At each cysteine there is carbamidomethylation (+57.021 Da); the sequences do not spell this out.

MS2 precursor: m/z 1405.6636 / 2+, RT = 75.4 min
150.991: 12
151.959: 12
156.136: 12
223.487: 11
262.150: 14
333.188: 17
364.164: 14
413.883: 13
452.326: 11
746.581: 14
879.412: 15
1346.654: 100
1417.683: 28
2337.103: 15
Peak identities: y2 +SR 262.150 | y3 +A 333.188 | y7 879.412 | y11 1346.654 | y12 +A 1417.683
Sequence: LVATDGAFSMDGDIAPLQEICCLASR [tentative, 60%]
Measured neutral mass: 2809.313 Da

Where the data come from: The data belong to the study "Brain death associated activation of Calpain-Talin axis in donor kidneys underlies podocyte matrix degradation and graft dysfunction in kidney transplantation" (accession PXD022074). Derived from Homo sapiens. Experimental condition: run type: fraction series; material: kidney cortex biopsy, pooled; fraction: gel slice 15. The digestion used trypsin. Acquisition instrument: Q Exactive HF.